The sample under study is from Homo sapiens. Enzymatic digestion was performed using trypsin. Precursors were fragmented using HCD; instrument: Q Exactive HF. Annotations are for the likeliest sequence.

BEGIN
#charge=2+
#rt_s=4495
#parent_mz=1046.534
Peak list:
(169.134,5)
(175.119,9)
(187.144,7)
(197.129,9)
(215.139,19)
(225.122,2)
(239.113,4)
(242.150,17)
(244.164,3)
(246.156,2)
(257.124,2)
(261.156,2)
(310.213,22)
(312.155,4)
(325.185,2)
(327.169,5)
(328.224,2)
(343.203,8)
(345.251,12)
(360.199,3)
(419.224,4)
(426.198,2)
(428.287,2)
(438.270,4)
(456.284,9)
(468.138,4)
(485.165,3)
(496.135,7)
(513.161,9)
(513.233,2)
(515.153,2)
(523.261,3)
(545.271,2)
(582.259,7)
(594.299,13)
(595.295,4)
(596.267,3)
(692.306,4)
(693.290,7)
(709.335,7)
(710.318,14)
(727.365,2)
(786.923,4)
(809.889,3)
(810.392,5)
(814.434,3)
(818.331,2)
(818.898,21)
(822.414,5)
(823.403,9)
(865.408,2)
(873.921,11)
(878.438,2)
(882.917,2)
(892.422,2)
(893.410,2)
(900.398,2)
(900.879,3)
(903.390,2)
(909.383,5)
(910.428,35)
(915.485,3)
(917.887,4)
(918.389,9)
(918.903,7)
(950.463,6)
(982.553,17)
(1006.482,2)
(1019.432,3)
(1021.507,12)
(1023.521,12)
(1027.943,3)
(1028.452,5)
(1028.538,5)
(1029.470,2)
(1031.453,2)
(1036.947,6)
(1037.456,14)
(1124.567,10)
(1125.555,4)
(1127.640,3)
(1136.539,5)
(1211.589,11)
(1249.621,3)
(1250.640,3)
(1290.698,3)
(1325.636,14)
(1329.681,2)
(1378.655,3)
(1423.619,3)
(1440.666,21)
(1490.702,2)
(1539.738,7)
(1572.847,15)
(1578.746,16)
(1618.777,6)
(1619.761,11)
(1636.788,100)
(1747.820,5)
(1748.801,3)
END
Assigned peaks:
- y2 +NK, 261.16
- y4 +GT, 419.22
- y5 +M[Dioxidation], 582.26
- y6 +Q, 710.32
- y7 +L, 823.40
- y8 +S, 910.43
- y9 +I, 1023.52
- y10 +T, 1124.57
- y11 +S, 1211.59
- y12 +N, 1325.64
- y13 +D, 1440.67
- y14 +V, 1539.74
- y15 +P, 1636.79
- y15^2, 818.90
- y16^2 +Q, 882.92
- b2 +LT, 215.14
- b3 +L, 328.22
- b4 +Q, 456.28
- y6-H2O, 692.31
- y6-NH3, 693.29
- y8-H2O, 892.42
- y8-NH3, 893.41
- y9-NH3, 1006.48
- y13-NH3, 1423.62
- y15-H2O, 1618.78
- y15-NH3, 1619.76
- y15-H2O^2, 809.89
- y15-NH3^2, 810.39
- y16-NH3, 1747.82
- y16-H2O^2, 873.92
- b2-H2O, 197.13
- b3-H2O, 310.21
- b4-H2O, 438.27
- a2, 187.14
- a4, 428.29
- internal LQ, 242.15
- internal PVD, 312.16
- internal QPV, 325.19
- internal PVDN, 426.20
- internal PVDNS, 513.23
Call: LTLQPVDNSTISLQM[Dioxidation]GTNK
Certainty: 0.90
Lower-ranked matches: none
Mods: dioxidation on M15
Formula: C87H150N24O33S
Calculated mass: 2091.0518 Da
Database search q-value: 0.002
Protein match: Calponin-3 (CNN3, Q15417)
Precursor neutral mass: 2091.053 Da